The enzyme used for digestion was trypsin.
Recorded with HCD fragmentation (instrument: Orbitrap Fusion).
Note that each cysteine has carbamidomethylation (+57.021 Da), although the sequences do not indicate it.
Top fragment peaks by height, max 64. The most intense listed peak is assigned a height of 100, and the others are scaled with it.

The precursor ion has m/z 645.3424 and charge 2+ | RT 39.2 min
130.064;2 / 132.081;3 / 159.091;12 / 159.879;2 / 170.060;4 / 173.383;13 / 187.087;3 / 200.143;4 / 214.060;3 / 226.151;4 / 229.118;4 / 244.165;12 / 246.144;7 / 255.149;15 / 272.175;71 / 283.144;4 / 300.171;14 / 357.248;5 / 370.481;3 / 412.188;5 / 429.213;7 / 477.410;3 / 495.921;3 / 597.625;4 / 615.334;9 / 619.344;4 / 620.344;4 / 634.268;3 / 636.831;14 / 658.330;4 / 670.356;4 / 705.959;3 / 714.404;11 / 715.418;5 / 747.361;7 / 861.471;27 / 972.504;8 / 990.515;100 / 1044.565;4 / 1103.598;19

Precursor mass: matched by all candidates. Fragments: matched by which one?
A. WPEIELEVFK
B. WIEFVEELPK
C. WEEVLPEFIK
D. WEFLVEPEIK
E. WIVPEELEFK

The answer is B. Matches (b and y ions) = 1 for A, 9 for B, 1 for C, 3 for D and 3 for E.

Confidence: firm, 99%
Peak assignments: y2 244.165 | y3 357.248 | y5 615.334 | y6 714.404 | y7 861.471 | y8 990.515 | y9 1103.598 | b2 300.171 | b3 429.213 | y8-H2O 972.504 | a2 272.175 | prec-NH3++ 636.831 | internal VE 229.118 | immonium W 159.091